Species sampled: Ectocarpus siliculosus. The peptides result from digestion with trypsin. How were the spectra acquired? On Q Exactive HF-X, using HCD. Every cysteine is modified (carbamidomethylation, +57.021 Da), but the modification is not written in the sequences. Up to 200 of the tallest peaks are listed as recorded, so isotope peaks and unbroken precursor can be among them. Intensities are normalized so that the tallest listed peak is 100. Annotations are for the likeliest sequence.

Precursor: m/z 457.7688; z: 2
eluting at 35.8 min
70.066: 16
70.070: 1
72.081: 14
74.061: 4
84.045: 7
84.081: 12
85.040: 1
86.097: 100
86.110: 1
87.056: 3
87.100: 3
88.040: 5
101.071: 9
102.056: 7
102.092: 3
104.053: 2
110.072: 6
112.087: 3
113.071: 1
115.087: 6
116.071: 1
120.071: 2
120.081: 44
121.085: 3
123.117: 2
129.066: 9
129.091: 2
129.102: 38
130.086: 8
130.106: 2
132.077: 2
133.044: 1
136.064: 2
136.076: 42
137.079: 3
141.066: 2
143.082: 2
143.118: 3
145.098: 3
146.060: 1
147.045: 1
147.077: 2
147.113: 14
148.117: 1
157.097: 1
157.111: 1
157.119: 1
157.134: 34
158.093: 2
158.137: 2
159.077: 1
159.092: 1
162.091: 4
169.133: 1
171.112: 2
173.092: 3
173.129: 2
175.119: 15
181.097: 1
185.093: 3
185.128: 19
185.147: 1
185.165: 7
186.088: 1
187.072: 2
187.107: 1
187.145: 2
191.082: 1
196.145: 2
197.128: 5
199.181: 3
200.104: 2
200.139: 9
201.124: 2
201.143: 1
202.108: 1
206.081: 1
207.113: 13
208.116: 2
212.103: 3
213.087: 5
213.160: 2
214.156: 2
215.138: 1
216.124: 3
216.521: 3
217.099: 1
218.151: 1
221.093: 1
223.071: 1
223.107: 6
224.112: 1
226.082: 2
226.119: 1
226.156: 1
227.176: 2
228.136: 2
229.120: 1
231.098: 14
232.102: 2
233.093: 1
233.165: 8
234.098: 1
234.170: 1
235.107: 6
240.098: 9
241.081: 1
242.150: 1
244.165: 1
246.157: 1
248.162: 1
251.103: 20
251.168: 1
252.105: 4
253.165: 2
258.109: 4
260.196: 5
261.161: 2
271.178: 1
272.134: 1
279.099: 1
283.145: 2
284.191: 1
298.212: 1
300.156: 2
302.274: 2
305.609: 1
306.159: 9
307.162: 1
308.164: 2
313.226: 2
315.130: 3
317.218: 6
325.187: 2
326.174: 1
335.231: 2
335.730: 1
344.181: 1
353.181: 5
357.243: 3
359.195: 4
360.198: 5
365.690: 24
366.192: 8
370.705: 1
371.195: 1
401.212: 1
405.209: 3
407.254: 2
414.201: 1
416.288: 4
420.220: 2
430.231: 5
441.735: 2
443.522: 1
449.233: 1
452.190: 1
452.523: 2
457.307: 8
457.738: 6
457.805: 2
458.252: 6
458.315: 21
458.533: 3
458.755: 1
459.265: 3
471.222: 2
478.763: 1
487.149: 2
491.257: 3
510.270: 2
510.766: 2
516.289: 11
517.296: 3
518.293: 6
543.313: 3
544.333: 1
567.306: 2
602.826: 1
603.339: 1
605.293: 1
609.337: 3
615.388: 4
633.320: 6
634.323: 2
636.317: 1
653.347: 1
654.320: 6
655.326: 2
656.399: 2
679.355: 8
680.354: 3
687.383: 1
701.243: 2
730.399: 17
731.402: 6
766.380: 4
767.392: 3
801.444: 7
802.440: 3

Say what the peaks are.
immonium V (72.081) | immonium Q-NH3 (84.045) | immonium K-NH3 (84.081) | immonium L/I (86.097) | immonium L/I isotope (87.100) | immonium D (88.040) | immonium Q (101.071) | y1-H2O (129.102) | y1-NH3 (130.086) | y1-H2O isotope (130.106) | y1 (147.113) | y1 isotope (148.117) | a2 (157.134) | a2 isotope (158.137) | b2 (185.128) | int ADA (258.109) | y2 (260.196) | b3 (300.156) | int DAQ (315.130) | y3 (317.218) | b4-H2O (353.181) | b4 (371.195) | int DAQV (414.201) | y4 (416.288) | y6 (615.388) | y7 (730.399) | y7 isotope (731.402) | y8 (801.444) | y8 isotope (802.440)

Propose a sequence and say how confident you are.
LADAQVGLK
ID confidence: secure, 99%
Likely interfering peptide: FSYGVANR [z=2] - y1 (175.119) | b2 (235.107) | y3 (360.198) | y4 (459.265) | y5 (516.289) | y6 (679.355) | y7 (766.380)